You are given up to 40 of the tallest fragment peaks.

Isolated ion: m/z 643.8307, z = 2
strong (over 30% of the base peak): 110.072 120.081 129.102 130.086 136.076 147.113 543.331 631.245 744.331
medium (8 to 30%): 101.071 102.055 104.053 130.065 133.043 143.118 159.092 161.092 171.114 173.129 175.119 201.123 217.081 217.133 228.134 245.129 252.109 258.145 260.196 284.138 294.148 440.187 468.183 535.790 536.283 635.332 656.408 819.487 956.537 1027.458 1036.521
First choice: TDNHYIPWLK
Certainty: confident, 99%
Could also be: n/a
Formula: C61H87N15O16 | Monoisotopic mass: 1285.6455 Da | Matched intensity: 63% | Bond coverage: 7 of 9 | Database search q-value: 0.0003 | Protein: Carbonic anhydrase (NEMVEDRAFT_v1g186479, A7S717) | Taxon: Nematostella vectensis | Precursor neutral mass: 1285.647 Da | Order not shown by the fragments: T1-D2, P7-W8
Fragment matches: 147.11 y1+, 260.20 y2+, 543.33 y4+, 656.41 y5+, 819.49 y6+, 956.54 y7+, 535.79 y8++, 217.08 b2+, 468.18 b4+, 631.25 b5+, 744.33 b6+, 1027.46 b8+, 129.10 y1-H2O+, 130.09 y1-NH3+, 440.19 a4+, 252.11 int(NH), 284.14 int(PW), 110.07 imm H, 136.08 imm Y, 159.09 imm W

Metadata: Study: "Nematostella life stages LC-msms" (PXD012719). organism=Nematostella vectensis. The protease here was trypsin. Analysis was carried out on Q Exactive. Processing: isotope clusters collapsed and converted to charge 1; other peaks left as measured.